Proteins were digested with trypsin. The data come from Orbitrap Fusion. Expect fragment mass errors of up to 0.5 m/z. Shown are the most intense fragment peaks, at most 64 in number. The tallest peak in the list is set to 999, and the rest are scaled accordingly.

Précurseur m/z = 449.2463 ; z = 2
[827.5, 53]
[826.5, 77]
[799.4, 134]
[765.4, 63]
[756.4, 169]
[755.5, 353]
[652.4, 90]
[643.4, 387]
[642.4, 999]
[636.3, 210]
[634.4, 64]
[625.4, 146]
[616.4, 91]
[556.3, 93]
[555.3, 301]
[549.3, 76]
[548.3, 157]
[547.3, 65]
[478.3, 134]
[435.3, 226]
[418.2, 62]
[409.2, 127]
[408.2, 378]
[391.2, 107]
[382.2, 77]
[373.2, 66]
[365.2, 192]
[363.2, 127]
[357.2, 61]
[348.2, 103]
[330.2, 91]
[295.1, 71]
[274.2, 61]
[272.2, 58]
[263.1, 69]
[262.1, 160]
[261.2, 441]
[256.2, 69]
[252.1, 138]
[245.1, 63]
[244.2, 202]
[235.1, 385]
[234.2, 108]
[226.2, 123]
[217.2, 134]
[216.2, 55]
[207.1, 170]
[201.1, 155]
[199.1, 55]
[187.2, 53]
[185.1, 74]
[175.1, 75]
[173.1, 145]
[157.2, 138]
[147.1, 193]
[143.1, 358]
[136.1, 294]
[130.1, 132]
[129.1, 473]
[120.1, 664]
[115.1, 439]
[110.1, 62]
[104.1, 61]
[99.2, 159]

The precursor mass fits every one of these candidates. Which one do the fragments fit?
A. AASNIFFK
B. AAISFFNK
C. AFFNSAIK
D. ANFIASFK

B
Compare the matched b and y ions: 4 for A, 9 for B, 3 for C and 4 for D.

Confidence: 0.99
Fragment matches:
115.1 → a2
120.1 → imm. F
129.1 → y1-H2O
143.1 → b2
147.1 → y1
244.2 → y2-NH3
256.2 → b3
261.2 → y2
391.2 → y3-NH3
408.2 → y3
409.2 → y3 iso1
555.3 → y4
556.3 → y4 iso1
625.4 → y5-NH3
642.4 → y5
643.4 → y5 iso1
755.5 → y6
756.4 → y6 iso1
826.5 → y7
827.5 → y7 iso1